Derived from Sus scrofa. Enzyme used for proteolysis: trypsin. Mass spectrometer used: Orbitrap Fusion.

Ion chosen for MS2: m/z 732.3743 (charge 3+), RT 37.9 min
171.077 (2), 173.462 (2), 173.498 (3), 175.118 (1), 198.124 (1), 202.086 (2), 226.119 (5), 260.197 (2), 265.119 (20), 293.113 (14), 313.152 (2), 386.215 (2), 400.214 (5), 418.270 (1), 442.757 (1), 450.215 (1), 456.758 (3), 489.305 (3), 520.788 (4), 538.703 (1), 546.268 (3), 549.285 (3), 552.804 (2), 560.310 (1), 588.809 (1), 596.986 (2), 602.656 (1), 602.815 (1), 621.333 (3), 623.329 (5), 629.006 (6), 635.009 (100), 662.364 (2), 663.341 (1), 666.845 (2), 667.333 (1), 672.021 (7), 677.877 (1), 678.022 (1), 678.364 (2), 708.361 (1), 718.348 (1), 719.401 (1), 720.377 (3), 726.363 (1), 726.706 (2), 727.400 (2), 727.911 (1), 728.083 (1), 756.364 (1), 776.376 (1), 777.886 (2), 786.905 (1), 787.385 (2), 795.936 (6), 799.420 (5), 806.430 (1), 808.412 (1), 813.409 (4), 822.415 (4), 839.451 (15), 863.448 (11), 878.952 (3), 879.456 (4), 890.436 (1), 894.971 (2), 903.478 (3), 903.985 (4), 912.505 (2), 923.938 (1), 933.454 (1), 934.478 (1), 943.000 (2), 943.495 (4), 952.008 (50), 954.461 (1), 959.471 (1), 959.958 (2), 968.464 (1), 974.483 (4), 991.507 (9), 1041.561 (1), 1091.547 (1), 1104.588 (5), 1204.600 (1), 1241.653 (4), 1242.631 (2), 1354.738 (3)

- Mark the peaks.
  y2 +IK = 260.197, y4 +SA = 418.270, y5 +A = 489.305, y7 +TE = 719.401, y8 +S = 806.430, y9 +G = 863.448, y10 +Q = 991.507, y11 +I = 1104.588, y11^2 = 552.804, y12 +H = 1241.653, y12^2 = 621.333, y13 +L = 1354.738, y13^2 = 677.877, y14^2 +V = 727.400, y15^2 +H = 795.936, y16^2 +S = 839.451, y17^2 +Q = 903.478, y17^3 = 602.656, y18^2 +P = 952.008, y18^3 = 635.009, y19^3 +E = 678.022, b2 +YE = 293.113, b8 = 954.461, b9 +H = 1091.547, b9^2 = 546.268, b10 +I = 1204.600, b10^2 = 602.815, b11^2 +Q = 666.845, b18^2 = 968.464, y10-17 = 974.483, y17-17^2 = 894.971, y18-18^2 = 943.000, y18-17^2 = 943.495, b17-18^2 = 923.938, b18-18^2 = 959.471, b18-17^2 = 959.958, a2 = 265.119, parent-18^3 = 726.363, parent-17^3 = 726.706, internal PQ-28 = 198.124, internal PQ = 226.119, internal PQS = 313.152, internal PQSHVL = 662.364, y17^2 iso1 = 903.985

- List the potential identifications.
  YEPQSHVLHIQGSTEASAIK
Estimated probability: 0.99